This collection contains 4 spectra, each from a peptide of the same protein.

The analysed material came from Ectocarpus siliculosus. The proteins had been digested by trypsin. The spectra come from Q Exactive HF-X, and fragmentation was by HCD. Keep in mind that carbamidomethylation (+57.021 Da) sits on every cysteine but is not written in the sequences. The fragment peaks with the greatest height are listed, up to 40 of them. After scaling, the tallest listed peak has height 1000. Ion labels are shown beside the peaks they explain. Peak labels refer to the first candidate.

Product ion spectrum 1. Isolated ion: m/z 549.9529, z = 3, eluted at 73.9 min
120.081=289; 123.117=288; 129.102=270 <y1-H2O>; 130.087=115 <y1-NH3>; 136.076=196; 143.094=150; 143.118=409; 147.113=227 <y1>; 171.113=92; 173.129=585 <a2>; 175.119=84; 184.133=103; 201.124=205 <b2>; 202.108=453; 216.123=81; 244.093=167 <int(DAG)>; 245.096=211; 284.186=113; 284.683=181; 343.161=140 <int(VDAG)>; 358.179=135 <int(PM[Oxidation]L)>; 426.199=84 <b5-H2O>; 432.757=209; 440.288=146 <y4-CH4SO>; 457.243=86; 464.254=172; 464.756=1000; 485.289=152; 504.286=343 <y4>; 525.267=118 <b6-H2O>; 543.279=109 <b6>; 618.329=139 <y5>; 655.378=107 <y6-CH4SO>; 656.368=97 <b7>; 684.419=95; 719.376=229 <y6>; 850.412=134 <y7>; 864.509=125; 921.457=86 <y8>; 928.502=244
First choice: TVDAGVLAAMTNPM[Oxidation]LK
How sure: 99%

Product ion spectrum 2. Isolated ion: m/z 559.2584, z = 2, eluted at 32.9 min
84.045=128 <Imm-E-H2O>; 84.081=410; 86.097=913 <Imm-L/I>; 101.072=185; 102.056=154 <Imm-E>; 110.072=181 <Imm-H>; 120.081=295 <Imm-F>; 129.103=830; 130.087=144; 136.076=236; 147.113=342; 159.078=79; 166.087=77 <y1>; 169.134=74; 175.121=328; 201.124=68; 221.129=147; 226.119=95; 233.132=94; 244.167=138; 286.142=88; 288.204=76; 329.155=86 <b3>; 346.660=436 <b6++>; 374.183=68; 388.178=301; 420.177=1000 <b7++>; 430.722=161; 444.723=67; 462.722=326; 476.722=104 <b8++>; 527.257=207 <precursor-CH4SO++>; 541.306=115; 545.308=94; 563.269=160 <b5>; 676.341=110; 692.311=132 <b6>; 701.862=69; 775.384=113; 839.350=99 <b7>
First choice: GDRPHEM[Oxidation]IF
How sure: 95%

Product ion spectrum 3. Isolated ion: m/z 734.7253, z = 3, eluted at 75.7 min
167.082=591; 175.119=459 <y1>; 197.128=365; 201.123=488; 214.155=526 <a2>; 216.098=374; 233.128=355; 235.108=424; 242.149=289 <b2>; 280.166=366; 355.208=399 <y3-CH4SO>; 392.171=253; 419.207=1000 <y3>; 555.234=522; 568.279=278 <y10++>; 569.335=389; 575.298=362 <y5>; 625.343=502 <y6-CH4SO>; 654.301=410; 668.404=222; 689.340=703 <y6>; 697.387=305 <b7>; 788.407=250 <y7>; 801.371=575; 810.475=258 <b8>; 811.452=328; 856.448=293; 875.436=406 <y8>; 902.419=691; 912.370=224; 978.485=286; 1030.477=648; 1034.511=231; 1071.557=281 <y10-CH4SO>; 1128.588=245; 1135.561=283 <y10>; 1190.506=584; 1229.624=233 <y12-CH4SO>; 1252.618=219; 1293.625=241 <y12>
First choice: QLPSGTLLVTGPYSVNGVPM[Oxidation]R
How sure: 99%

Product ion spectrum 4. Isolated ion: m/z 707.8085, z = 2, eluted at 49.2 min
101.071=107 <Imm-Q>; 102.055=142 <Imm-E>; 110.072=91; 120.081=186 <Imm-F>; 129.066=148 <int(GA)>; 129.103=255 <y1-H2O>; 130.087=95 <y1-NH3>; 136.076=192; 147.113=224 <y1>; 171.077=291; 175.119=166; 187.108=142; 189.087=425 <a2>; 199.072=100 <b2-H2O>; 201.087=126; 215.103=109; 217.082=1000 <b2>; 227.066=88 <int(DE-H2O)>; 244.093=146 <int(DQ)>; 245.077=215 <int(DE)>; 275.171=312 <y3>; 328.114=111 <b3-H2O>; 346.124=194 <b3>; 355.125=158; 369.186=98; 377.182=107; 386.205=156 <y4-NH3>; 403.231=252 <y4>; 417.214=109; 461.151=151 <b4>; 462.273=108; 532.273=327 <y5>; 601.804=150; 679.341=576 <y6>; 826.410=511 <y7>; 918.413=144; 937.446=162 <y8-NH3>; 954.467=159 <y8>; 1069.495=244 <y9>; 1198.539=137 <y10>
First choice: TDEDQFFEQGAK
How sure: 99%

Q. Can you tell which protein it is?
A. 60S ribosomal protein L6 (Esi_0055_0025, D7G468).

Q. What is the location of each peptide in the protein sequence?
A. QLPSGTLLVTGPYSVNGVPMR (61-81), TDEDQFFEQGAK (119-130), TVDAGVLAAMTNPMLK (144-159), GDRPHEMIF (171-179).

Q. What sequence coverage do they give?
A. Coverage 32% (58/179 residues).